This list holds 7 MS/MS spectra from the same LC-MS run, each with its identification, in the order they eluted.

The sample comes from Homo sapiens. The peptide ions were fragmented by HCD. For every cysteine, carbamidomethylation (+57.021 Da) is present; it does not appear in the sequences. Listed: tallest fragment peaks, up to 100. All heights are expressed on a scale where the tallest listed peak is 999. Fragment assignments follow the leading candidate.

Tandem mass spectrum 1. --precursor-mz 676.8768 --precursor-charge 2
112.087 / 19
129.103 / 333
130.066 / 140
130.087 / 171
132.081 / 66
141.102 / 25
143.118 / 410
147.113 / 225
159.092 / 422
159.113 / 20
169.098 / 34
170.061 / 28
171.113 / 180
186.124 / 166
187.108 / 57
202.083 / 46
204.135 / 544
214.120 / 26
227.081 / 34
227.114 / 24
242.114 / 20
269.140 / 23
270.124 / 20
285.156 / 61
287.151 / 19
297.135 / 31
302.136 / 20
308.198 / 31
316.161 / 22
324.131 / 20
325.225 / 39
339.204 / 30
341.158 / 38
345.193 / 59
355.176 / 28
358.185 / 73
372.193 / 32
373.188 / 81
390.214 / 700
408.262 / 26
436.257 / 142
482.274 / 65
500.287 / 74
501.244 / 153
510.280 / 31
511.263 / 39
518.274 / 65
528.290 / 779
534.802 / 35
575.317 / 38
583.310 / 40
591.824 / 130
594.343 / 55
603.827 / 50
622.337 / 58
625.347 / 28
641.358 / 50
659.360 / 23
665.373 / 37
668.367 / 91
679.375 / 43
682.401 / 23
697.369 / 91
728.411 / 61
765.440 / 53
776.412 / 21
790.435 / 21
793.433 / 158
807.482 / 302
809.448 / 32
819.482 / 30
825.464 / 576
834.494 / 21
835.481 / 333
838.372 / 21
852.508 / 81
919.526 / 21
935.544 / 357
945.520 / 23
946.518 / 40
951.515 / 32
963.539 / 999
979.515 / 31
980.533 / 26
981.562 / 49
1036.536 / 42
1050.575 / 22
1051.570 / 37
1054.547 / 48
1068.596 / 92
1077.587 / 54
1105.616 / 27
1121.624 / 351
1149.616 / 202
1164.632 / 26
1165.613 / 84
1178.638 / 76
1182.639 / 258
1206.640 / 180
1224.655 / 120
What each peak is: 963.54 = b9, 528.29 = b5, 390.21 = y3, 825.46 = y7, 204.14 = y2, 159.09 = imm W, 143.12 = a2, 935.54 = a9, 1121.62 = a10, 129.10 = y1-H2O, 835.48 = b8, 807.48 = a8, 1182.64 = y10, 147.11 = y1, 1149.62 = b10, 171.11 = b2, 1206.64 = b11, 130.09 = y1-NH3, 186.12 = y2-H2O, 501.24 = y4-NH3, 436.26 = int PPLQ, 591.82 = y10(2+), 1068.60 = y9, 668.37 = p-NH3(2+), 1165.61 = y10-NH3, 373.19 = y3-NH3, 1178.64 = a11, 358.19 = int NSR, 482.27 = b9(2+), 518.27 = y4, 285.16 = b3, 728.41 = y6, 622.34 = int PPLQW, 187.11 = y2-NH3, 641.36 = y11(2+), 603.83 = b11(2+), 981.56 = y8, 202.08 = int NS, 946.52 = b9-NH3, 583.31 = y10-NH3(2+), 511.26 = b5-NH3, 575.32 = b10(2+), 1051.57 = y9-NH3, 534.80 = y9(2+), 372.19 = b4, 510.28 = b5-H2O, 308.20 = int PPL, 339.20 = int PLQ, 625.35 = b6, 1164.63 = y10-H2O, 214.12 = int VN, 945.52 = b9-H2O, 112.09 = imm R-NH3
ID: AVNSRPPLQWGK
Match confidence: 0.99
Alternatives: none
Bonds covered: 10 of 11
Observed mass: 1351.739 Da

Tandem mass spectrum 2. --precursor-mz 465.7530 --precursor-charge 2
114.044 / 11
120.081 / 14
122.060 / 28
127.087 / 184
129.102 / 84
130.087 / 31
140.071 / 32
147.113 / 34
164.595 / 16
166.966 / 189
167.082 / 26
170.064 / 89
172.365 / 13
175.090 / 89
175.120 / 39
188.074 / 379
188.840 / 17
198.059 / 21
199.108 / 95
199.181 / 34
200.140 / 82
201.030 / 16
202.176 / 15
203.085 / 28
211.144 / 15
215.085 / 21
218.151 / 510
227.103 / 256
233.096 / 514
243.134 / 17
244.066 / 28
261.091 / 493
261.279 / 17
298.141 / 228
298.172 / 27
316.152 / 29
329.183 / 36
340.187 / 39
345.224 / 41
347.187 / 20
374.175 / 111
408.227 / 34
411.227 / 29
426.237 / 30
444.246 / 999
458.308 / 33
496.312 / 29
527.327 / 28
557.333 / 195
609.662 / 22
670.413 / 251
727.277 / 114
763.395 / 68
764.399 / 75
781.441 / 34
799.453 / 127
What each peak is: 444.25 = y4, 233.10 = a2, 218.15 = y2, 261.09 = b2, 227.10 = int PE, 670.41 = y6, 298.14 = int PEA, 557.33 = y5, 799.45 = y7, 374.18 = b3, 199.11 = int PE-CO, 129.10 = y1-H2O, 200.14 = y2-H2O, 340.19 = int LPE, 329.18 = y3-H2O, 781.44 = y7-H2O, 147.11 = y1, 130.09 = y1-NH3, 426.24 = y4-H2O, 411.23 = int LPEA, 243.13 = int EL, 211.14 = int LP
ID: MELLPEAK
Match confidence: 0.99
Alternatives: none
Bonds covered: 6 of 7
Observed mass: 929.491 Da

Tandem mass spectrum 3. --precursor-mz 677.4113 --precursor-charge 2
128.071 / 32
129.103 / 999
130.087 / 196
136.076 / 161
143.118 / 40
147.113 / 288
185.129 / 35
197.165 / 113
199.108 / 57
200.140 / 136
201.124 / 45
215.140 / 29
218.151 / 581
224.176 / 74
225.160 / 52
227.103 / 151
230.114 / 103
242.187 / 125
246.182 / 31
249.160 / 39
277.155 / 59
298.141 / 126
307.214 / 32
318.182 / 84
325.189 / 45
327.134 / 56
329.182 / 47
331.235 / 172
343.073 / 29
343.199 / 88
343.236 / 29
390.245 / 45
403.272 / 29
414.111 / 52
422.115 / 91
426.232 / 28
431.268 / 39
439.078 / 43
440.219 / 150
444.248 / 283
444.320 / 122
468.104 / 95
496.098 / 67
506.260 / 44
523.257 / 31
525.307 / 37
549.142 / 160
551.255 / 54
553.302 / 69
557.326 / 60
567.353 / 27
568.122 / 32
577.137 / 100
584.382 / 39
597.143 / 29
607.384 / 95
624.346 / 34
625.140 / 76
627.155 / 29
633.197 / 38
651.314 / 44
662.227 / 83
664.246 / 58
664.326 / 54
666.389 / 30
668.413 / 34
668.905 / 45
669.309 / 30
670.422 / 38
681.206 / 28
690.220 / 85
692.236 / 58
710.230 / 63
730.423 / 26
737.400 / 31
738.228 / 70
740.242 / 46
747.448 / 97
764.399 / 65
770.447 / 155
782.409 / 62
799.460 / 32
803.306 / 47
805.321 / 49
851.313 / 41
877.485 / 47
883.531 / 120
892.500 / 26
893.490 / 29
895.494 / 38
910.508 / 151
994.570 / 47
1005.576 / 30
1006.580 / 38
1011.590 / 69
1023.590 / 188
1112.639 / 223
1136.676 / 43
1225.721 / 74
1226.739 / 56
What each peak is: 129.10 = y1-H2O, 218.15 = y2, 147.11 = y1, 1112.64 = y9, 130.09 = y1-NH3, 1023.59 = b8, 331.24 = y3, 136.08 = imm Y, 770.45 = y6, 910.51 = b7, 440.22 = int LYY, 200.14 = y2-H2O, 242.19 = b2, 444.32 = y4, 883.53 = y7, 747.45 = b6, 607.38 = y5, 343.20 = int LTQ, 224.18 = b2-H2O, 1225.72 = y10, 553.30 = int LYYL, 1011.59 = y8, 225.16 = b2-NH3, 994.57 = y8-NH3, 325.19 = int LTQ-H2O, 668.91 = p-NH3(2+), 201.12 = y2-NH3, 506.26 = int TQLY, 1136.68 = b9, 584.38 = b5, 668.41 = p-H2O(2+), 1005.58 = b8-H2O, 343.24 = b3, 567.35 = b5-NH3, 892.50 = b7-H2O, 730.42 = b6-NH3
ID: KLTQLYYLLAK
Match confidence: 0.99
Alternatives: none
Bonds covered: 10 of 10
Observed mass: 1352.808 Da

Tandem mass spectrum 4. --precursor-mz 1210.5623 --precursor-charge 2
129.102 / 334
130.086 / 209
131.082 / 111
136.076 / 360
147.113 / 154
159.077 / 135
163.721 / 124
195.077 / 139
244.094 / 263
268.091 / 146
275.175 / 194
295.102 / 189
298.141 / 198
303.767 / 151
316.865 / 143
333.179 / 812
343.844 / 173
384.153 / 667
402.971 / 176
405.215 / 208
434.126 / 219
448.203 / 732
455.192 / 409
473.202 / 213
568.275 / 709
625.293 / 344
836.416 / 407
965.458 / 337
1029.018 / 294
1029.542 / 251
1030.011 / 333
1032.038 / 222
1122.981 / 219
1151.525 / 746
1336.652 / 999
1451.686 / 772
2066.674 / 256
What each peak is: 1336.65 = y11, 333.18 = y3, 1451.69 = y12, 1151.53 = y9, 448.20 = y4, 568.28 = b7-H2O, 384.15 = b5-H2O, 455.19 = b6-H2O, 836.42 = y7, 136.08 = imm Y, 625.29 = b8-H2O, 965.46 = y8, 129.10 = y1-H2O, 244.09 = int QD, 473.20 = b6, 130.09 = y1-NH3, 405.22 = int ALGY, 147.11 = y1, 159.08 = b2, 131.08 = a2
ID: SAAGDALGYYN(+0.98)GKWEFLQDGEK
Match confidence: 0.90
Alternatives: none
Bonds covered: 10 of 21
Observed mass: 2419.110 Da

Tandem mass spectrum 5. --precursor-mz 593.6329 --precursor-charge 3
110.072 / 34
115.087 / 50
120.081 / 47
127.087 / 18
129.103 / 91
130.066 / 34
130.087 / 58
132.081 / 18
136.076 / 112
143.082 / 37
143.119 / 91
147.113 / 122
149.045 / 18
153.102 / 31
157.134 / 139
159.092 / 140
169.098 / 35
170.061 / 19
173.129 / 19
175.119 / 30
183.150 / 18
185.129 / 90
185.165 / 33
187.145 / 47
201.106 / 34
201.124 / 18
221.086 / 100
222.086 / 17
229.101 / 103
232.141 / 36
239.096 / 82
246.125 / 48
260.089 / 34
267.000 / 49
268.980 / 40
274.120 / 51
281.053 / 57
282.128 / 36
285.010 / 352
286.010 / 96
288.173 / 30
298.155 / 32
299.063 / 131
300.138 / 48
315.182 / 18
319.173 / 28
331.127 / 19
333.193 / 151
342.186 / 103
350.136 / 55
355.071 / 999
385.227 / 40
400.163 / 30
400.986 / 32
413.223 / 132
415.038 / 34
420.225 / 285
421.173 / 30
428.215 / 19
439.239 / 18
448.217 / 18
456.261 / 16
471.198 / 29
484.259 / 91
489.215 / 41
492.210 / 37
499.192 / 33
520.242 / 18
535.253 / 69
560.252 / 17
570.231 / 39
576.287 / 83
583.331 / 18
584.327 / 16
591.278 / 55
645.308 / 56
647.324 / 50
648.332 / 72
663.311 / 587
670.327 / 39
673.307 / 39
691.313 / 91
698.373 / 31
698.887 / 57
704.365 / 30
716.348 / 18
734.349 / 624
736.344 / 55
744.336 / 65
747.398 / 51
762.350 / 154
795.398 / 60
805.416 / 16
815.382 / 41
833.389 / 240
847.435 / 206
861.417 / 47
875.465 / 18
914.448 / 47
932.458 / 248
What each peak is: 734.35 = y7, 663.31 = y6, 420.23 = y3, 932.46 = b9, 833.39 = b8, 847.44 = y8, 762.35 = b7, 333.19 = y2, 159.09 = imm W, 157.13 = int IA-CO, 413.22 = b4, 147.11 = y1, 136.08 = imm Y, 229.10 = int PM, 342.19 = int PMI, 129.10 = y1-H2O, 691.31 = int PMIAYD, 484.26 = b5, 185.13 = int IA, 576.29 = int PMIAY, 535.25 = y4, 744.34 = b7-H2O, 130.09 = y1-NH3, 350.14 = int AYD, 274.12 = int SW, 115.09 = int AA-CO, 647.32 = b6, 300.14 = b3, 246.13 = int SW-CO, 914.45 = b9-H2O, 815.38 = b8-H2O, 385.23 = a4, 143.08 = int AA, 282.13 = b3-H2O, 169.10 = b2, 201.11 = int PM-CO, 260.09 = int GDS, 421.17 = int AYDA, 331.13 = int AGDS, 315.18 = y2-H2O, 456.26 = a5
ID: APMIAYDAVLAAGDSWK
Match confidence: 0.99
Alternatives: none
Bonds covered: 14 of 16
Observed mass: 1777.877 Da

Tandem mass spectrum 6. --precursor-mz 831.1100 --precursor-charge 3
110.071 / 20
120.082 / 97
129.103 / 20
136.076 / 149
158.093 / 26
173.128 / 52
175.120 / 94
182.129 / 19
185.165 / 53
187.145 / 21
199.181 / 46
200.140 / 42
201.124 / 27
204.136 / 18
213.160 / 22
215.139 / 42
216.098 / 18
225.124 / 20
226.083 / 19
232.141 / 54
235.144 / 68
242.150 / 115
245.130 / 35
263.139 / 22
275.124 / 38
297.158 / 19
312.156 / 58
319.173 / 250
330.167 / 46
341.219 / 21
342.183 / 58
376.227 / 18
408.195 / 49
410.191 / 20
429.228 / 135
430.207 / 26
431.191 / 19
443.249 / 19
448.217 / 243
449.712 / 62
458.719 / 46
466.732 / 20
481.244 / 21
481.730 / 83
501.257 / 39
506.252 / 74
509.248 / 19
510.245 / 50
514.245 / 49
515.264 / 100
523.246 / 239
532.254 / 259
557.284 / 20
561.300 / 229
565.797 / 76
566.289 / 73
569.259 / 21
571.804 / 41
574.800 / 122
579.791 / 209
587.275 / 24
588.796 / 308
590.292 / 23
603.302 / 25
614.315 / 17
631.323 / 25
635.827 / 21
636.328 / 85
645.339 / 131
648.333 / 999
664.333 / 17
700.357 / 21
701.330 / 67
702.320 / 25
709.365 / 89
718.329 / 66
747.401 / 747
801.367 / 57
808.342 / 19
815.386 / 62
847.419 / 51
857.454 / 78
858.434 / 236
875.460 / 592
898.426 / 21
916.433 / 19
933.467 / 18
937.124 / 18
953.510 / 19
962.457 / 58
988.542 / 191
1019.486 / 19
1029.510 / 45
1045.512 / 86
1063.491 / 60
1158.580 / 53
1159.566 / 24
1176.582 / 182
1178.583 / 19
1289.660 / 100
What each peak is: 648.33 = y6, 747.40 = y7, 875.46 = y8, 319.17 = y3, 448.22 = y4, 858.43 = y8-NH3, 561.30 = y5, 988.54 = y9, 429.23 = y8-H2O(2+), 242.15 = int IQ, 120.08 = imm F, 175.12 = y1, 857.45 = y8-H2O, 312.16 = int SQ(+0.98)L-H2O, 232.14 = y2, 173.13 = int SI-CO, 330.17 = int SQ(+0.98)L, 215.14 = int TL, 275.12 = int HH, 245.13 = int FP, 201.12 = int SI, 430.21 = y4-H2O, 158.09 = y1-NH3, 187.15 = int TL-CO, 341.22 = int IQV, 110.07 = imm H, 443.25 = int LDTL, 431.19 = y4-NH3, 216.10 = y4-NH3(2+)
ID: GLRFPHHSQ(+0.98)LDTLIQVSIESGR
Match confidence: 0.85
Alternatives: none
Bonds covered: 9 of 21
Observed mass: 2490.308 Da

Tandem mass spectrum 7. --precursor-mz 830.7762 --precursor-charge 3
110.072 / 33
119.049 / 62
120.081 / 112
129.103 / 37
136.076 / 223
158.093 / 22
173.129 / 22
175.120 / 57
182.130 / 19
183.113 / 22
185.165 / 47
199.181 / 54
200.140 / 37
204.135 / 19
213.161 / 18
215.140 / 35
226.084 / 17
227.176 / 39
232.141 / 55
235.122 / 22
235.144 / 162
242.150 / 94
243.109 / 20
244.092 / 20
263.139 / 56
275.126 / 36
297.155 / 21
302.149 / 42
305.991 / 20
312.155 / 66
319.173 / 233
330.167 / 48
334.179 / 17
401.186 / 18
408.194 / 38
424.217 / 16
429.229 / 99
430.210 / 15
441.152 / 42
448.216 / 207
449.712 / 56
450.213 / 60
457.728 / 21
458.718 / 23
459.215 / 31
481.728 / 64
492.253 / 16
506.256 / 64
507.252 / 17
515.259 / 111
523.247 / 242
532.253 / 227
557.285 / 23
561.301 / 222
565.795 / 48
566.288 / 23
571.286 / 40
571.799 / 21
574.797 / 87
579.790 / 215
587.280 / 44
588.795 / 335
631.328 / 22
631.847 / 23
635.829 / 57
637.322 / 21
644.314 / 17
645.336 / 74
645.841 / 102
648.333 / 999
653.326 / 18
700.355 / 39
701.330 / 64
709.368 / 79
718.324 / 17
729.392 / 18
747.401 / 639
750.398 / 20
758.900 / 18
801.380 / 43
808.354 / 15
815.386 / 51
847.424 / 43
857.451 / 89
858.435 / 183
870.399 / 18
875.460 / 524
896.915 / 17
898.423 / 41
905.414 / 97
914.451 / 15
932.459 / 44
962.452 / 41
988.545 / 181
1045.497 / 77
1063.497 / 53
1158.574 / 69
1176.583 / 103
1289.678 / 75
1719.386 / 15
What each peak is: 648.33 = y6, 747.40 = y7, 875.46 = y8, 319.17 = y3, 561.30 = y5, 448.22 = y4, 858.44 = y8-NH3, 988.55 = y9, 120.08 = imm F, 429.23 = y8-H2O(2+), 242.15 = int QL, 857.45 = y8-H2O, 312.16 = int LDT-H2O, 635.83 = b11-H2O(2+), 175.12 = y1, 232.14 = y2, 199.18 = int LI-CO, 330.17 = int LDT, 302.15 = y3-NH3, 700.36 = int PHHSQL, 227.18 = int LI, 275.13 = int HH, 215.14 = int TL, 110.07 = imm H, 158.09 = y1-NH3, 729.39 = y7-H2O, 430.21 = y4-H2O
ID: GLRFPHHSQLDTLIQVSIESGR
Match confidence: 0.90
Alternatives: none
Bonds covered: 9 of 21
Observed mass: 2489.307 Da